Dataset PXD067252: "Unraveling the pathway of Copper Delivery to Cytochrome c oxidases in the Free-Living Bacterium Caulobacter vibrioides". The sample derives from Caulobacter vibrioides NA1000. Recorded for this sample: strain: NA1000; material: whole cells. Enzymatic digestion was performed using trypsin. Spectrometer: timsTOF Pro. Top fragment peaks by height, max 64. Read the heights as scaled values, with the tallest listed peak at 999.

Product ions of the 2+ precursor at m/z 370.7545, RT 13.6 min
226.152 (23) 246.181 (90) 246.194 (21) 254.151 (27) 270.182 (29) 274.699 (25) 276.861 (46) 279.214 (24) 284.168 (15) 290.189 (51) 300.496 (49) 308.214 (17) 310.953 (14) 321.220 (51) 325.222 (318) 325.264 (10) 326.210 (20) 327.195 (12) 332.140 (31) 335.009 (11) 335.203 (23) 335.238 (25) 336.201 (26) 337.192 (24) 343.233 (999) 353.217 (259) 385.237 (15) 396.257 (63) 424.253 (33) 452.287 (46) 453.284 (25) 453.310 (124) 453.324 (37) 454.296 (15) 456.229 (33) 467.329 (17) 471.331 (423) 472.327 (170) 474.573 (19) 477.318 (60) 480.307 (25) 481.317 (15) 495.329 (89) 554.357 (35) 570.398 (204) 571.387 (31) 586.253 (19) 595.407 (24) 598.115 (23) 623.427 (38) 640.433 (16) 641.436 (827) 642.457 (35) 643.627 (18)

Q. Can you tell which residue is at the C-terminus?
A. K = lysine.

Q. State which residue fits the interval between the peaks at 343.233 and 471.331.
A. Delta = 128.098; match: lysine (K) (residue mass 128.095).

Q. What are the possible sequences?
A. VAVKPVK
Probability: 99%

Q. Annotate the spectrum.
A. {"246.18": "y_2", "343.23": "y_3", "471.33": "y_4", "570.40": "y_5", "641.44": "y_6", "321.22": "y_6(2+)", "270.18": "b_3", "495.33": "b_5", "325.22": "y_3-18", "326.21": "y_3-17", "477.32": "b_5-18"}

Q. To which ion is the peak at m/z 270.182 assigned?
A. m/z 270.182 is due to b_3, that is, the first 3 residues (VAV), charge 1+.